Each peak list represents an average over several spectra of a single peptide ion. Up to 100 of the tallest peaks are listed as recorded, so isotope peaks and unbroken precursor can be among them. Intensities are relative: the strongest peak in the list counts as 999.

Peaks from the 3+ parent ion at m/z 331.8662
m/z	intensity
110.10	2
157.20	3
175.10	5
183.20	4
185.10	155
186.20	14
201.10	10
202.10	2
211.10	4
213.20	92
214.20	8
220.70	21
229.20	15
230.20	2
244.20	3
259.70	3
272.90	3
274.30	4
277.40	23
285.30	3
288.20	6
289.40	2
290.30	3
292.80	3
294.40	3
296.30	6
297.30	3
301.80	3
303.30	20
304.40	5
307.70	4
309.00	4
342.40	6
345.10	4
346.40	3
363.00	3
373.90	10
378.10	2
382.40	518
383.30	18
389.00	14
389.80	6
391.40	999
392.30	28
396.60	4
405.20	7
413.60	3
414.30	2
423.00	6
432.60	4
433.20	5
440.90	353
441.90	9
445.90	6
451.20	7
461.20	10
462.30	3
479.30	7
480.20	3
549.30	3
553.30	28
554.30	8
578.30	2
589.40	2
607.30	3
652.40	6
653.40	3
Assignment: LVEVIHQR (98%)
Bond coverage: 5 of 7 | Order taken from the database: E3-V4, Q7-R8
Ion assignments: 185.10 -> a2 or y4^3 | 213.20 -> b2 | 220.70 -> y3^2 | 277.40 -> y4^2 | 303.30 -> y2 | 382.40 -> y6-H2O^2 | 391.40 -> y6^2 | 440.90 -> y7^2 | 553.30 -> y4

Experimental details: Sample origin: Escherichia coli. Ion dissociation was performed by CID. MS2 resolution: low (0.5 m/z tolerance).